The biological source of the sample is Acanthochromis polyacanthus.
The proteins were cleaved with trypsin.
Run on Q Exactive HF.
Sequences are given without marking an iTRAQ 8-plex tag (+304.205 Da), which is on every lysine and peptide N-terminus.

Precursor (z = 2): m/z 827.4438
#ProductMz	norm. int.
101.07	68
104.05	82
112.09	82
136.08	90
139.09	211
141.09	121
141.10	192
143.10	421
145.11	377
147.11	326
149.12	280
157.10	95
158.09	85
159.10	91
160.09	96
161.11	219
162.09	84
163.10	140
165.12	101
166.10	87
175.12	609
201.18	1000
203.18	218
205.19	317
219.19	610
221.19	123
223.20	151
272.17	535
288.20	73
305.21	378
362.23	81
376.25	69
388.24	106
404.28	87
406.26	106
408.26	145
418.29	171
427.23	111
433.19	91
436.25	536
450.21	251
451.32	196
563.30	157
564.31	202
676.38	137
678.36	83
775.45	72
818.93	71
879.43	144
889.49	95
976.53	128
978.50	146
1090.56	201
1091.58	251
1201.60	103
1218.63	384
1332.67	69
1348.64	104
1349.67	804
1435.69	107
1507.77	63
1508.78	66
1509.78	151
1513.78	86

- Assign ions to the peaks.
  y1	175.12
y4	450.21
y5	563.30
y6	676.38
y7	775.45
y8	889.49
y9	976.53
y10	1090.56
y11	1218.63
b1	436.25
b2	564.31
b3	678.36
b5	879.43
b6	978.50
b7	1091.58
y1-17	158.09
y4-17	433.19
y11-17	1201.60
a1	408.26
precursor-17^2	818.93
imm. Q	101.07
imm. M	104.05
imm. R-17	112.09
cleaved tag	305.21

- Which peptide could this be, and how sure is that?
  1. MQNSNVLISGMR (90%)